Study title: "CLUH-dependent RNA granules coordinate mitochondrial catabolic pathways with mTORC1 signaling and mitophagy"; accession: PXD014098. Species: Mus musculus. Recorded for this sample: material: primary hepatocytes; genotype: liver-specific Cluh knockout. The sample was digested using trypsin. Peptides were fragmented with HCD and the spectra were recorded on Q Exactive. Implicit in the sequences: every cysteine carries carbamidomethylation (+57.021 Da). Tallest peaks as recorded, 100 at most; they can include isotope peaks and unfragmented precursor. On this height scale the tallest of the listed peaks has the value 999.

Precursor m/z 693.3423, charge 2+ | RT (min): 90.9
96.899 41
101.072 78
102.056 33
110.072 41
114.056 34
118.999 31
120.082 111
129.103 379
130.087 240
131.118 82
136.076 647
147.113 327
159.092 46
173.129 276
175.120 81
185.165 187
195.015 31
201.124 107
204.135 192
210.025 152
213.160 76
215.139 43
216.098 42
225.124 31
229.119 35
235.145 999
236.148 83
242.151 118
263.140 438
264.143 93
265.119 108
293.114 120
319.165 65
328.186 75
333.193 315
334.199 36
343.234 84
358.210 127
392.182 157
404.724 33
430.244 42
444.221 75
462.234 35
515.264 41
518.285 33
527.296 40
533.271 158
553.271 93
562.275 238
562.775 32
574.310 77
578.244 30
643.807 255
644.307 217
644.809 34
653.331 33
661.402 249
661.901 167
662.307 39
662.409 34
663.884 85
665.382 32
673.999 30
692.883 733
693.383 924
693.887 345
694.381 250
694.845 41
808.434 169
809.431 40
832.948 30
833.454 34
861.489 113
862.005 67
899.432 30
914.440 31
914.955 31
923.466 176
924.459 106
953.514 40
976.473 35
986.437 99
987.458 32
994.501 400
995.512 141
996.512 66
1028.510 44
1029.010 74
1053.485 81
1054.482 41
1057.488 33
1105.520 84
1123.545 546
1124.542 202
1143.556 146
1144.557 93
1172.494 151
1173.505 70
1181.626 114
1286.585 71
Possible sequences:
1. VYEADFKAEWK: almost certain
Formula: C66H92N14O19 | Theoretical neutral mass: 1384.6663 Da | Explained intensity: 52% | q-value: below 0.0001 | Source protein: Transcription factor A, mitochondrial (Tfam, P40630) | Neutral mass: 1384.670 Da
Identified fragments:
a2	235.145
imm(Y)	136.076
y9	1123.545
b2	263.140
y8	994.501
y1-H2O	129.103
y1	147.113
y2	333.193
y10(2+)	643.807
y1-NH3	130.087
y9(2+)	562.275
y10(2+) iso1	644.307
y9 iso1	1124.542
y7	923.466
y6	808.434
y4	533.271
b3	392.182
y8 iso1	995.512
internal-YE	293.114
imm(F)	120.082
internal-YE-CO	265.119
b2 iso1	264.143
y9-H2O(2+)	553.271
y9-H2O	1105.520
a2 iso1	236.148
b9	1053.485
y3-H2O	444.221
y8 iso2	996.512
imm(W)	159.092
b9 iso1	1054.482
y4-H2O	515.264
y6 iso1	809.431
y2 iso1	334.199
y3	462.234
y10(2+) iso2	644.809
y6(2+)	404.724
imm(E)	102.056
y9(2+) iso1	562.775
b5	578.244